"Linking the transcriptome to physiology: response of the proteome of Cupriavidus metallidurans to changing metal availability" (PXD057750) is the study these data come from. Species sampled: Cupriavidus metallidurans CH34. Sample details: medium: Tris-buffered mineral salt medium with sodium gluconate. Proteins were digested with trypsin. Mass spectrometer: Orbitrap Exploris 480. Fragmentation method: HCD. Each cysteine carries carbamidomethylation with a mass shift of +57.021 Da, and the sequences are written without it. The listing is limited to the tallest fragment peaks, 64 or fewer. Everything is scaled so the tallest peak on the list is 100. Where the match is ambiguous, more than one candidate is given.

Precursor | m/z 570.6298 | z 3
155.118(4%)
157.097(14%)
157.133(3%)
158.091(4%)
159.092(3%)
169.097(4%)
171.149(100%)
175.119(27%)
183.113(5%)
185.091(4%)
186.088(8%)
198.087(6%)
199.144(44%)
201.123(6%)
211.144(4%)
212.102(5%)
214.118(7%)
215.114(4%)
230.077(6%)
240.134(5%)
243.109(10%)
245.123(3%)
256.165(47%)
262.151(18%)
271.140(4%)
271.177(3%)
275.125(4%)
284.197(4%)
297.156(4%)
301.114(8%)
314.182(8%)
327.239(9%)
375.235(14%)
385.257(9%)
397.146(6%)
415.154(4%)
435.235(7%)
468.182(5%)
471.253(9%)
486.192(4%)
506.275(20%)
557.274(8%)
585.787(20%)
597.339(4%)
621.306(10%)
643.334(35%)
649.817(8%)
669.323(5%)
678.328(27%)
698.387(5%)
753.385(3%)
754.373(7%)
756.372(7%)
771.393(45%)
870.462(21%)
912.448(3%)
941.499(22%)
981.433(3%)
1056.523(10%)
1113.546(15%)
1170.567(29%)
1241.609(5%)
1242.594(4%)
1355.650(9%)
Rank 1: VVGVGGAGGN[+0.9840]AVQHMISR (0.99)
Modifications: deamidation on N10
Calculated monoisotopic mass: 1708.8679 Da
Species: Cupriavidus metallidurans
Precursor neutral mass: 1708.868 Da
Stretches of unproven order: none
Marked peaks: 157.097 internal VG | 158.091 y1-NH3 | 171.149 a2 | 175.119 y1 | 183.113 internal IS-H2O | 186.088 internal GGA | 199.144 b2 | 201.123 internal IS | 214.118 internal GVG | 230.077 internal GGN[+0.9840] | 243.109 internal GGAG | 245.123 y2-NH3 | 256.165 b3 | 262.151 y2 | 271.140 internal GVGG | 301.114 internal AGGN[+0.9840] | 375.235 y3 | 471.253 y8²⁺ | 506.275 y4 | 557.274 y10²⁺ | 585.787 y11²⁺ | 597.339 b8 | 621.306 y12²⁺ | 643.334 y5 | 649.817 y13²⁺ | 669.323 y14-H2O²⁺ | 678.328 y14²⁺ | 753.385 y6-H2O | 754.373 y6-NH3 | 756.372 y16²⁺ | 771.393 y6 | 870.462 y7 | 941.499 y8 | 1056.523 y9 | 1113.546 y10 | 1170.567 y11 | 1241.609 y12 | 1355.650 y14